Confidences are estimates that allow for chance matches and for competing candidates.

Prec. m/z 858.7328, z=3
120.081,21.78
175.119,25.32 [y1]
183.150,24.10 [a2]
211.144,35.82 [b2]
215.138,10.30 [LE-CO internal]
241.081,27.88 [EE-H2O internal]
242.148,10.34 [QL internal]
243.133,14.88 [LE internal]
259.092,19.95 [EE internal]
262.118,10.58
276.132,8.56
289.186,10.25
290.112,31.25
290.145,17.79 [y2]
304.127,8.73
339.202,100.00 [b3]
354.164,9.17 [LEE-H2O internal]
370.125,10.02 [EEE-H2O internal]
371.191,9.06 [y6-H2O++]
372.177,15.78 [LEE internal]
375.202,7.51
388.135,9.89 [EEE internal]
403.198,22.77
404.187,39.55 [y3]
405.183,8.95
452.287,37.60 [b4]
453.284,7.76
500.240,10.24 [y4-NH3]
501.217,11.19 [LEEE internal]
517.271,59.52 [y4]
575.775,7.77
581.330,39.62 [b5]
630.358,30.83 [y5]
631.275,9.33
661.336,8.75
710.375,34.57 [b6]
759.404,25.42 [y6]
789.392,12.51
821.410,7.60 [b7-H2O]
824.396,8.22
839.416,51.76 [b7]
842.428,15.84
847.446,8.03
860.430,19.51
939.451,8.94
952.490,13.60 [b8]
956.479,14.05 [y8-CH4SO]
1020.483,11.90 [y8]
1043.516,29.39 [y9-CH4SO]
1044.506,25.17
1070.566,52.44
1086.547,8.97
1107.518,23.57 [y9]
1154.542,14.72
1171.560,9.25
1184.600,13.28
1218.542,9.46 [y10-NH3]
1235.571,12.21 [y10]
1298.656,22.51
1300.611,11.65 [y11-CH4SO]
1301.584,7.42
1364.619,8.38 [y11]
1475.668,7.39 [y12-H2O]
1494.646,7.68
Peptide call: (+26)-IAQLEEELEEEQSNM(ox)ELLNDR - fairly high
Modifications: an acetaldehyde adduct on the N-terminus and oxidation on M15; Calculated monoisotopic mass: 2573.1803 Da; Mass error: -1.4 ppm; Matched intensity: 68%; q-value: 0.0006; Source protein: Myosin-10 (Myh10, Q61879); Protein positions: 1738-1758; Observed mass: 2573.177 Da; Order not fixed by the main ion series: I1-A2, N14-M15

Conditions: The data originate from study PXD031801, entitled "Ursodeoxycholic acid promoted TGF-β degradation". Source organism: Mus musculus. Digest: trypsin. Spectra were recorded on Orbitrap Fusion Lumos using HCD fragmentation.